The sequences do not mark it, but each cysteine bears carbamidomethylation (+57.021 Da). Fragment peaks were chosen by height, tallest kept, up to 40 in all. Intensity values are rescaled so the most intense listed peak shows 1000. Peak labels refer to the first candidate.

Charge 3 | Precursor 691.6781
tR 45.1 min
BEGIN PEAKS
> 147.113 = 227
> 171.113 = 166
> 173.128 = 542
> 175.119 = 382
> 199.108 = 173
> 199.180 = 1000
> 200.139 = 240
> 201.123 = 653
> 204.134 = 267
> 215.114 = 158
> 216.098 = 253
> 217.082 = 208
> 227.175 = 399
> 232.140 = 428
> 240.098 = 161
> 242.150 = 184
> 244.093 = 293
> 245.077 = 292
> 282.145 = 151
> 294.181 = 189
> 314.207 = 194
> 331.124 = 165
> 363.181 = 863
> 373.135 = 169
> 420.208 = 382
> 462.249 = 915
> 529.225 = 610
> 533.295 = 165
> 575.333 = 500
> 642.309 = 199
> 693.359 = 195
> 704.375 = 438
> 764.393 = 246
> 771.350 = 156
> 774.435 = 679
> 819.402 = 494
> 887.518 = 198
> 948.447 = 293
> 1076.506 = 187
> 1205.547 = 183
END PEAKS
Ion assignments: 175.119: y1, 232.140: y2, 363.181: y3, 462.249: y4, 575.333: y5, 704.375: y6, 819.402: y7, 948.447: y8, 1076.506: y9, 1205.547: y10, 227.175: b2, 215.114: y2-NH3, 199.180: a2, 171.113: int. PT-CO, 199.108: int. PT, 216.098: int. TN, 217.082: int. ED-CO, 245.077: int. ED, 331.124: int. TND, 373.135: int. QED, 529.225: int. PTTND, 642.309: int. PTTNDL
Best hit: LIPTTNDLEQEDELVMGR, 99%
Modified residues: none | Molecular formula: C87H145N23O33S | Mass error: +1.4 ppm | Cleavages seen: 11 of 17 | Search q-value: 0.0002 | Protein match: HIT family protein (VSAL_I1295, B6EK30) | Position in protein: 47-64 | Taxon: Aliivibrio salmonicida | Precursor neutral mass: 2072.012 Da
Apparently also in the isolation window: SLLSGPM(+15.99)GGDQQLGALISEGK (3+, m/z 692.02): 147.113: y1, 201.123: b2, 204.134: y2, 314.207: b3, 420.208: y4, 533.295: y5, 774.435: y8, 887.518: y9

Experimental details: Organism(s): Aliivibrio salmonicida LFI1238. Conditions of this sample: strain: LFI1238; medium: minimal medium with 1% beta-chitin as sole carbon source; time: mid-exponential phase. Proteins were proteolysed with trypsin. Instrument and fragmentation method: Q Exactive, HCD.